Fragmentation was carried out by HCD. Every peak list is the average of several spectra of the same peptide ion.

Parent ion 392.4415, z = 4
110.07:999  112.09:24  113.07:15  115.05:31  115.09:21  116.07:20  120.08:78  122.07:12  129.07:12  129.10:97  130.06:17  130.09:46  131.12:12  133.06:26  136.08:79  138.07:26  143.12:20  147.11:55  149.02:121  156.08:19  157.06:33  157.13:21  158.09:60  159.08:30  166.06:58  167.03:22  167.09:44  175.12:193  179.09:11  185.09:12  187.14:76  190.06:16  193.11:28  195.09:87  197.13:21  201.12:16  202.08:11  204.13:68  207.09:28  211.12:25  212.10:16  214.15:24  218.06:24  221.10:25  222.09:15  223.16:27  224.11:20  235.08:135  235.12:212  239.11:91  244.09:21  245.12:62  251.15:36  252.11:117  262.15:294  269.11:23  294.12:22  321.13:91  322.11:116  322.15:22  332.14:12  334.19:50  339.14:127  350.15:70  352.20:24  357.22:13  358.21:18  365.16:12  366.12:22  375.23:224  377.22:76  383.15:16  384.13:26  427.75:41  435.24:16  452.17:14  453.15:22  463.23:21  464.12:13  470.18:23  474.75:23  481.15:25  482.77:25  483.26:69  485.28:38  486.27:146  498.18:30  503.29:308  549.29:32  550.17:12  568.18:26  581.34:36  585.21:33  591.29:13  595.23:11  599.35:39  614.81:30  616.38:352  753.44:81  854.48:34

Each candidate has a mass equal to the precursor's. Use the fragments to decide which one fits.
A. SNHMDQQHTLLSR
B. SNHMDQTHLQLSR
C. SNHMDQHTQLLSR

Chosen: B (SNHMDQTHLQLSR).

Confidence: 99%
Fragment matches: {"immonium H": 110.07, "y5+": 616.38, "y4+": 503.29, "y2+": 262.15, "y3+": 375.23, "y1+": 175.12, "y4-NH3+": 486.27, "b3+": 339.14, "NH internal": 252.11, "b3-NH3+": 322.11, "TH internal": 239.11, "b3-H2O+": 321.13, "y6+": 753.44, "y6++": 377.22, "y8-NH3++": 483.26, "y2-NH3+": 245.12, "y1-NH3+": 158.09, "THL-H2O internal": 334.19, "y7++": 427.75, "y5-NH3+": 599.35, "y4-H2O+": 485.28, "HL internal": 251.15, "y7+": 854.48, "b5+": 585.21, "y9++": 549.29, "y10++": 614.81, "NHMD internal": 498.18, "HL-CO internal": 223.16, "HMD internal": 384.13, "b5-NH3+": 568.18, "TH-H2O internal": 221.10, "TH-CO internal": 211.12, "y8-H2O++": 482.77, "immonium R-NH3": 112.09, "THL internal": 352.20, "HM internal": 269.11, "b4+": 470.18, "b4-NH3+": 453.15, "DQ internal": 244.09, "NH-CO internal": 224.11, "y3-NH3+": 358.21, "LS internal": 201.12, "NHM internal": 383.15, "b4-H2O+": 452.17, "y3-H2O+": 357.22, "b2+": 202.08}